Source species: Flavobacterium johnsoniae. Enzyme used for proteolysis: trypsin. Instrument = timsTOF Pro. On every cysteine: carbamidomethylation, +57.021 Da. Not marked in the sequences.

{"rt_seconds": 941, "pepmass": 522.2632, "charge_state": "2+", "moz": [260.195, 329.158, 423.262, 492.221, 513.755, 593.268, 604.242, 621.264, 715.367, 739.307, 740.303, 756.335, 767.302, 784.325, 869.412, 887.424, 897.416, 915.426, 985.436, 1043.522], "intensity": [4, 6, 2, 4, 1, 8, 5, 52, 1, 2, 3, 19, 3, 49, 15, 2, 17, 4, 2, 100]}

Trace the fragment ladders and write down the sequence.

Precursor at m/z 522.2632 and 2+, hence neutral mass 1042.512 Da.

y series, reading in from the C-terminus, initial value water plus a proton (19.018):
y2 260.195: +241.177 = possibly K + L/I
y3 423.262: +163.067 = Y
y5 715.367: +292.105 = possibly E + Y
y7 887.424: +172.057 = possibly D + G
Difference between MH+ and the last y ion: 156.10 = R

Start at 1.007 (a proton) and follow the b series from the N-terminus:
b ion 329.158: +328.151 = residues not identified by this step
b ion 492.221: +163.063 = Y
b ion 621.264: +129.043 = E
b ion 784.325: +163.061 = Y
b ion 897.416: +113.091 = L/I
Whole peptide (MH+, less water) minus the last b ion: 128.09 = K

From these steps alone: R(172.057 Da)YEYLK. Each L may be isoleucine.

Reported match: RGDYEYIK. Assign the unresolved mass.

172.057 = GD (calculated 172.048)
Peptide mass: 1042.508 Da (calculated).

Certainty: confident, 99%
Labelled peaks: 260.195 y2; 329.158 b3; 423.262 y3; 492.221 b4; 513.755 prec-NH3++; 593.268 a5; 604.242 b5-NH3; 621.264 b5; 715.367 y5; 756.335 a6; 767.302 b6-NH3; 784.325 b6; 869.412 y7-H2O; 887.424 y7; 897.416 b7; 1043.522 prec